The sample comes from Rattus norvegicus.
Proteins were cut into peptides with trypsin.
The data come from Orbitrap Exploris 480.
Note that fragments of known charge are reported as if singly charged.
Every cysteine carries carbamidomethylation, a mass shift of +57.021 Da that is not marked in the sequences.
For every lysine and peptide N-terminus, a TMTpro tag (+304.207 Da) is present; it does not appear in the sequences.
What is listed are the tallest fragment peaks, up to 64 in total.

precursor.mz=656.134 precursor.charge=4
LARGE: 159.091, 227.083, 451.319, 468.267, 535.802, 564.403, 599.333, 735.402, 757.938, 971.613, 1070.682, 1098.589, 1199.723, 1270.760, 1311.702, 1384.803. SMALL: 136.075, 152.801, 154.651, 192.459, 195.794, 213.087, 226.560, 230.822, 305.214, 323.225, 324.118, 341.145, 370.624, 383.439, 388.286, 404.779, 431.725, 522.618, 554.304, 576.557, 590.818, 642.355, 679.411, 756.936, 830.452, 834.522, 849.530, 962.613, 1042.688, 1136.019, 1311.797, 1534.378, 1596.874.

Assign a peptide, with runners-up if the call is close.
KAYVEANQM[Oxidation]LGDLIK
Reliability: 0.99

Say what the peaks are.
1384.803 b7
1199.723 b5
451.319 y1
564.403 y2
971.613 b3
1070.682 b4
1270.760 b6
756.936 b8^2+
1042.688 a4
849.530 y5
404.779 b2^2+
136.075 immonium Y
305.214 whole tag
830.452 b9^2+
962.613 y6

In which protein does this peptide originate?
Pyruvate carboxylase, mitochondrial (Pc, P52873), residues 892 to 906.